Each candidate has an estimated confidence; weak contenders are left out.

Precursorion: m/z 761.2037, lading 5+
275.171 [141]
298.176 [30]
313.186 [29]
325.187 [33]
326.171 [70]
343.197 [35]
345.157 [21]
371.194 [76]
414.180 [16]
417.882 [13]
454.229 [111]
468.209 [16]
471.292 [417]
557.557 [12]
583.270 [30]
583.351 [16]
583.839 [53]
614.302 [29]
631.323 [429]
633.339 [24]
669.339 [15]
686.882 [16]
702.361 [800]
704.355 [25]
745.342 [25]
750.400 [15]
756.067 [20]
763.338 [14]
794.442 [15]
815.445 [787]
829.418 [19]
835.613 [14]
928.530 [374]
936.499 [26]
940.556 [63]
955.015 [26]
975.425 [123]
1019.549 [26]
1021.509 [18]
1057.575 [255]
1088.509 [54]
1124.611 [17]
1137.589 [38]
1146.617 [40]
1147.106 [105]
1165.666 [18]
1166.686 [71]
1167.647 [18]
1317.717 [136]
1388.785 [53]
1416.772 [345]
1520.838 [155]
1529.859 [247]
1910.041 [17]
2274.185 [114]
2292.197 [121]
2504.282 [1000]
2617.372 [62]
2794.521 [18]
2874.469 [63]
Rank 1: KPYRFPFPLGNVLGGGAHAGPGTPDIQEILAC[Carbamidomethyl]PVGAK, probability 90%
Modified residues: carbamidomethylation on C32
Theoretical neutral mass: 3800.9825 Da
Backbone bonds with an ion: 15 of 36
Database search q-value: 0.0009
Organism: Nitrososphaera viennensis
Measured neutral mass: 3800.982 Da
Annotation:
275.171 [141] <y3>
298.176 [30] <?>
313.186 [29] <?>
325.187 [33] <internal PVGA>
326.171 [70] <internal PDI>
343.197 [35] <?>
345.157 [21] <internal LAC[Carbamidomethyl]>
371.194 [76] <internal IQE>
414.180 [16] <internal C[Carbamidomethyl]PVG>
417.882 [13] <?>
454.229 [111] <internal PDIQ>
468.209 [16] <internal PGTPD>
471.292 [417] <y5>
557.557 [12] <?>
583.270 [30] <internal PDIQE>
583.351 [16] <?>
583.839 [53] <?>
614.302 [29] <y6-NH3>
631.323 [429] <y6>
633.339 [24] <?>
669.339 [15] <?>
686.882 [16] <?>
702.361 [800] <y7>
704.355 [25] <?>
745.342 [25] <?>
750.400 [15] <?>
756.067 [20] <?>
763.338 [14] <?>
794.442 [15] <?>
815.445 [787] <y8>
829.418 [19] <?>
835.613 [14] <?>
928.530 [374] <y9>
936.499 [26] <b7>
940.556 [63] <?>
955.015 [26] <b18++>
975.425 [123] <?>
1019.549 [26] <?>
1021.509 [18] <?>
1057.575 [255] <y10>
1088.509 [54] <?>
1124.611 [17] <?>
1137.589 [38] <b23-H2O++>
1146.617 [40] <b23++>
1147.106 [105] <?>
1165.666 [18] <?>
1166.686 [71] <?>
1167.647 [18] <?>
1317.717 [136] <b11>
1388.785 [53] <a12>
1416.772 [345] <b12>
1520.838 [155] <?>
1529.859 [247] <b13>
1910.041 [17] <?>
2274.185 [114] <b23-H2O>
2292.197 [121] <b23>
2504.282 [1000] <b25>
2617.372 [62] <b26>
2794.521 [18] <?>
2874.469 [63] <b28>

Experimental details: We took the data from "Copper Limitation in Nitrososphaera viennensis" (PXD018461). The sample was taken from Nitrososphaera viennensis EN76. Sample details: strain: EN76; material: cells; treatment: copper limitation (TETA chelator); time: 13 days; extract: TRIzol protein extract. Proteolytic enzyme: trypsin. Analysis was carried out on Q Exactive Plus. Charge deconvolution was applied to those fragments whose charge was readable.